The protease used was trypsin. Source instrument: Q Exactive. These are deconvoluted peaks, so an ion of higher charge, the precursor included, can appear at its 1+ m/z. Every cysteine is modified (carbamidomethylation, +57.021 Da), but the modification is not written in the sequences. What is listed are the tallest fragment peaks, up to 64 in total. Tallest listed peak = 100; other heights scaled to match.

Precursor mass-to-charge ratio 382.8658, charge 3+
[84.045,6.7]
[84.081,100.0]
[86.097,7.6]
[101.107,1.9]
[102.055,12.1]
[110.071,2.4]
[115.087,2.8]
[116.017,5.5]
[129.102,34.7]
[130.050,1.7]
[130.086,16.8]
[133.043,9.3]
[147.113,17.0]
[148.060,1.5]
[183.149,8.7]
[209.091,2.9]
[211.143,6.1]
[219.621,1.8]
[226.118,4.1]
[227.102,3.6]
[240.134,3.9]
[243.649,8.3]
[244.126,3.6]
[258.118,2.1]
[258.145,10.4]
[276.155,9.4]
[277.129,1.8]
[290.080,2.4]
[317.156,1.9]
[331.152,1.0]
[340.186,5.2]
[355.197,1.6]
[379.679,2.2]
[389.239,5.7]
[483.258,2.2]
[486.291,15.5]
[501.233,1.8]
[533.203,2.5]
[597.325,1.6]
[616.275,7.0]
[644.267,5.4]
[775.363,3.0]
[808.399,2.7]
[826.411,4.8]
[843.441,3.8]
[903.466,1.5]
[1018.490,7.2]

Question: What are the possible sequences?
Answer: KDKCEPLEK [99%]

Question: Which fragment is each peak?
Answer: y1 +K (147.113) | y2 +E (276.155) | y3 +L (389.239) | y4 +P (486.291) | y4(2+) (243.649) | y6 +CE (775.363) | y7 +K (903.466) | y8 +D (1018.490) | b2 +KD (244.126) | b5(2+) +KCE (331.152) | b6(2+) +P (379.679) | y1-H2O (129.102) | y1-NH3 (130.086) | y2-H2O (258.145) | y5-H2O (597.325) | y8-NH3(2+) (501.233) | b2-H2O (226.118) | b2-NH3 (227.102) | b3-NH3 (355.197) | b4-NH3(2+) (258.118) | b5-NH3 (644.267) | a1 (101.107) | int(EPL) (340.186) | int(DKCE) (533.203) | E-H2O immonium (84.045) | K-NH3 immonium (84.081) | L/I immonium (86.097) | E immonium (102.055) | C(cam) immonium (133.043)

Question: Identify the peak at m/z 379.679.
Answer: The peak at m/z 379.679 belongs to b6(2+), i.e. the first 6 residues (KDKCEP), charge 2+.

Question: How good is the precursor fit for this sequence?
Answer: The deviation from the calculated m/z of 382.8656 is +0.4 ppm.

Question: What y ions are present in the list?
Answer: y1, y2, y3, y4, y6, y7 and y8.